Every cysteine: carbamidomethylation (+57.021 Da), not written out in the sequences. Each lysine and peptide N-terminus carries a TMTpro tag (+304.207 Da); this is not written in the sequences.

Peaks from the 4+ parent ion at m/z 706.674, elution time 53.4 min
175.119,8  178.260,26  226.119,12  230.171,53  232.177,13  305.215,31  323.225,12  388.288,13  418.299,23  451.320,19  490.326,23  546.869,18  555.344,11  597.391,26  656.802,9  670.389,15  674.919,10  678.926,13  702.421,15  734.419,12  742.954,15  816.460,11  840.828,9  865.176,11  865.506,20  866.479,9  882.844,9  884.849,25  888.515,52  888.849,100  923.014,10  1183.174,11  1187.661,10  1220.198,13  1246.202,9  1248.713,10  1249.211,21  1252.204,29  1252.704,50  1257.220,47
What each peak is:
- y1, 451.320
- y4^2+, 555.344
- y6^2+, 670.389
- y7^2+, 734.419
- y9^2+, 866.479
- y10^2+, 923.014
- b1, 418.299
- b3^2+, 490.326
- b4^2+, 546.869
- b5^2+, 597.391
- b6^2+, 678.926
- b7^2+, 742.954
- p-NH3^4+, 702.421
- tag ion, 305.215
Ranking:
- IKELTYQTEED[-18.0106]KK | 55%
- IKELTYQTEE[-18.0106]DKK | 30%
- other | 15%
The doubt is over which residue is modified.
Protein match: Myosin-6 (Myh6, Q02566)
Protein's organism: Mus musculus

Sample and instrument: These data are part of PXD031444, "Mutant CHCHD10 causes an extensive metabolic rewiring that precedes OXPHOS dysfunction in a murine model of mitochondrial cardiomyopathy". Sampled organism(s): Mus musculus. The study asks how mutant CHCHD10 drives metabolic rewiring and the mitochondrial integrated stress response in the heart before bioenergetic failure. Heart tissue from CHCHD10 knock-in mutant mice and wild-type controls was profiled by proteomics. Recorded for this sample: material: heart. Digestion protease: trypsin. Fragment spectra were generated by HCD and measured on Orbitrap Fusion Lumos.